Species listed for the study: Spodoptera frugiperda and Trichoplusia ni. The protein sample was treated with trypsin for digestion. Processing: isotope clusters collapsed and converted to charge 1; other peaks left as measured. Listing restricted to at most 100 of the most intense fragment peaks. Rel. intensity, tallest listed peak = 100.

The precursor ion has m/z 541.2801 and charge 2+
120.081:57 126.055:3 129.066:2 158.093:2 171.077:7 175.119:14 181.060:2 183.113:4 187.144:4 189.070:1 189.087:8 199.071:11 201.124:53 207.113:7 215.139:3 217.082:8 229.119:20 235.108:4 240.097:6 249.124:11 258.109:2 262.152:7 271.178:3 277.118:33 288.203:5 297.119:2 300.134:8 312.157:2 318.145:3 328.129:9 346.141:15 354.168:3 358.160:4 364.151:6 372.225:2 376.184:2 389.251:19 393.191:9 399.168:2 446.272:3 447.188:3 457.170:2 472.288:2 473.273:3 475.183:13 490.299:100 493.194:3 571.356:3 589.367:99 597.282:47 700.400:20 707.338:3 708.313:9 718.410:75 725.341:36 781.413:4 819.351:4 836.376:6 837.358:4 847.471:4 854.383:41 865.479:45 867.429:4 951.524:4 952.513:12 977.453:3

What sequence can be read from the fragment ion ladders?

The precursor appears at m/z 541.2801 with charge 2+; its neutral mass is 1080.546 Da.

From the C-terminus, the y series, with water plus one proton (19.018) as its origin:
y1 175.119: +156.101 = R
y2 288.203: +113.084 = L/I
y3 389.251: +101.048 = T
y4 490.299: +101.048 = T
y5 589.367: +99.068 = V
y6 718.410: +129.043 = E
y7 865.479: +147.069 = F
y8 952.513: +87.034 = S
What is left from the last y ion to MH+: 129.04 = E

b series, reading in from the N-terminus, initial value a proton (1.007):
b2 217.082: +216.075 = tentatively D + T, or E + S, order unknown
b3 364.151: +147.069 = F
b4 493.194: +129.043 = E

Spectrum assigned to ESFEVTTLR (calc. 1080.545 Da). The ladders do not distinguish L from I.

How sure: 99%
Labelled peaks: [(175.119, "y1"), (288.203, "y2"), (389.251, "y3"), (490.299, "y4"), (589.367, "y5"), (718.410, "y6"), (865.479, "y7"), (952.513, "y8"), (217.082, "b2"), (364.151, "b3"), (493.194, "b4"), (158.093, "y1-17"), (271.178, "y2-17"), (372.225, "y3-17"), (472.288, "y4-18"), (473.273, "y4-17"), (571.356, "y5-18"), (700.400, "y6-18"), (847.471, "y7-18"), (199.071, "b2-18"), (346.141, "b3-18"), (475.183, "b4-18"), (189.087, "a2"), (183.113, "int VT-18"), (187.144, "int TL-28"), (201.124, "int VT"), (207.113, "int SF-28"), (215.139, "int TL"), (229.119, "int EV"), (235.108, "int SF"), (249.124, "int FE-28"), (277.118, "int FE"), (120.081, "F immonium")]